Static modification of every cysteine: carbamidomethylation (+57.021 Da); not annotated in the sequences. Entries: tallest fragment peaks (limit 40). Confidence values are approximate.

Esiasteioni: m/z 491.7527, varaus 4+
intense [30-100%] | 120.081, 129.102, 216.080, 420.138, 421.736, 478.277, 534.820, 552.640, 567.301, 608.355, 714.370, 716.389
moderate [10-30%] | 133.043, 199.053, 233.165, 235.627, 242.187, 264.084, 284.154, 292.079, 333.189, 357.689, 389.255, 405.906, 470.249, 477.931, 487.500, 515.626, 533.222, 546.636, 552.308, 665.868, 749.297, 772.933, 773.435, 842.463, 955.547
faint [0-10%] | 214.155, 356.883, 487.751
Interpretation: CMQLTDFILKFPHSAR
Est. probability: 99%
Also possible: nothing close
PTMs: only the fixed ones; Formula: C88H138N24O23S2; Calculated monoisotopic mass: 1962.9808 Da; Share of listed intensity explained: 78%; Bond coverage: 12 of 15; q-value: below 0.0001; Residues the ladder does not order: C1-M2, S14-R16
Assignments: y_3 (333.189) | y_4 (470.249) | y_4^2+ (235.627) | y_5 (567.301) | y_5^2+ (284.154) | y_6 (714.370) | y_6^2+ (357.689) | y_7 (842.463) | y_7^2+ (421.736) | y_8 (955.547) | y_8^2+ (478.277) | y_9^2+ (534.820) | y_9^3+ (356.883) | y_10^2+ (608.355) | y_10^3+ (405.906) | y_11^2+ (665.868) | y_12^2+ (716.389) | y_12^3+ (477.931) | y_13^2+ (772.933) | y_13^3+ (515.626) | b_2 (292.079) | b_3 (420.138) | b_4 (533.222) | b_6 (749.297) | a_1 (133.043) | a_2 (264.084) | prec-17^4+ (487.500) | internal-LK (242.187) | internal-LKF (389.255) | immonium F (120.081) | prec-17^4+ M+1 (487.751) | y_13^2+ M+1 (773.435)

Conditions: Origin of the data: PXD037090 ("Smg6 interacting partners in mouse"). The sample analysed here came from Mus musculus. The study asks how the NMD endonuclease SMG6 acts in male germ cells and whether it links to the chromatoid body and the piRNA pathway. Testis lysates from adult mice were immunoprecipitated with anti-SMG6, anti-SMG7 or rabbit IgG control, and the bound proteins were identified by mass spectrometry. Adult mouse testis lysate in nondenaturing buffer; IP with anti-SMG6, anti-SMG7 or rabbit IgG on Dynabeads Protein G; washed; nanoLC (C18, 30 min gradient) Orbitrap MS with HCD data-dependent acquisition. Sample conditions: material: chromatoid body from testis; genotype: control (Smg6 floxed, Ngn3-Cre negative); extract: DDX4 immunoprecipitation (chromatoid body isolation). The enzyme used for digestion was trypsin. Spectra from LTQ Orbitrap Elite, fragmentation method HCD.